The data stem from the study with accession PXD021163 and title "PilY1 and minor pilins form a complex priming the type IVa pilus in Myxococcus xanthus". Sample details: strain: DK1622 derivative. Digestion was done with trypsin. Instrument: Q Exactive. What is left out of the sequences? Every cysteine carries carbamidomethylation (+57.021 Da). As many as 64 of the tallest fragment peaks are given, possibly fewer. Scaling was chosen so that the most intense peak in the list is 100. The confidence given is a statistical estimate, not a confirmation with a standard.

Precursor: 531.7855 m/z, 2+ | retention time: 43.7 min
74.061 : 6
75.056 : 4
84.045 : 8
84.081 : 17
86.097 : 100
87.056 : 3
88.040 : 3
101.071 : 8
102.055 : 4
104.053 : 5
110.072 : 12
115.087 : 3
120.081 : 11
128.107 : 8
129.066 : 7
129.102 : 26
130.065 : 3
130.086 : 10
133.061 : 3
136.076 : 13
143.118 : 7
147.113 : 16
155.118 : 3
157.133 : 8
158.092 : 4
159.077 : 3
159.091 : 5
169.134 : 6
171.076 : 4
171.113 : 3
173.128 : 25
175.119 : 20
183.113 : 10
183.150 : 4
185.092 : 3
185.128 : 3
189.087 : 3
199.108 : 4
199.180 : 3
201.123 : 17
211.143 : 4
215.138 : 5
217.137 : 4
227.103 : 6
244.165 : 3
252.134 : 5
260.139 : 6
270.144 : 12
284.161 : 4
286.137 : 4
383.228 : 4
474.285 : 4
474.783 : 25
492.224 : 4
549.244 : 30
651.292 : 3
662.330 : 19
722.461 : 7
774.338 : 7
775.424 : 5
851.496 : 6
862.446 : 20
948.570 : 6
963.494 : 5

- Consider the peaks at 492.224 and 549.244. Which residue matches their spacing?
  A residue mass of 57.021, that of glycine (G), matches the observed gap of 57.020.

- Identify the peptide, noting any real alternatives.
  VTSLIGGMER
Match probability: 99%

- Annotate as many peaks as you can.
  74.061 [T immonium], 84.045 [E-H2O immonium], 86.097 [L/I immonium], 102.055 [E immonium], 104.053 [M immonium], 143.118 [int. IG-CO], 158.092 [y1-NH3], 171.076 [int. TS-H2O], 171.113 [int. IG], 173.128 [a2], 175.119 [y1], 183.113 [b2-H2O], 189.087 [int. TS], 201.123 [b2], 270.144 [b3-H2O], 383.228 [b4-H2O], 492.224 [y4], 549.244 [y5], 662.330 [y6], 862.446 [y8], 963.494 [y9]

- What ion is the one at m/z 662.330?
  m/z 662.330 is due to y6, that is, the last 6 residues (IGGMER), charge 1+.

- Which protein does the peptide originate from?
  Metallo-beta-lactamase family protein (MXAN_1578, Q1DBZ3), residues 81 to 90.

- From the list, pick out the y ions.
  y1, y4, y5, y6, y8 and y9.

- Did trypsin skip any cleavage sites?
  Zero.